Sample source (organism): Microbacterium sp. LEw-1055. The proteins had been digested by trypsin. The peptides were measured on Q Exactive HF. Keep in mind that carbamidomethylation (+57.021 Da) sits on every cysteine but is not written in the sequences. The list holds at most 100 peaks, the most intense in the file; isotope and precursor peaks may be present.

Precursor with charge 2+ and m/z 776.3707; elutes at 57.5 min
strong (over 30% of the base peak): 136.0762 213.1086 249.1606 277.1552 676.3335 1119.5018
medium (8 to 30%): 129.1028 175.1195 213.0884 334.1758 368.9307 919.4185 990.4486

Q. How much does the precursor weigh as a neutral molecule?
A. Mass (neutral) 1550.727 Da, computed as (m/z − 1.00728) × 2.

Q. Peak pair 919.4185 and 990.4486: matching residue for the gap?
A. The spacing of 71.0301 matches alanine (A), whose residue mass is 71.0371.

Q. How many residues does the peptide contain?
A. Residues: 15.

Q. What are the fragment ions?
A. y1 at 175.12; y6 at 676.33; y9 at 919.42; y10 at 990.45; y11 at 1119.50; b2 at 277.16; b3 at 334.18; a2 at 249.16; immonium Y at 136.08

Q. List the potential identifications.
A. LYGVEAAGDGVDTER [secure, 99%]

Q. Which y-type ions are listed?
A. y1, y6, y9, y10 and y11.

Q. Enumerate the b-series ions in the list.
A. b2 and b3.

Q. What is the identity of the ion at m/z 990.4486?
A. The peak at m/z 990.4486 belongs to y10, i.e. the last 10 residues (AAGDGVDTER), charge 1+.

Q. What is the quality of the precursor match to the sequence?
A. That is an error of +3.6 ppm, since the calculated m/z is 776.3679.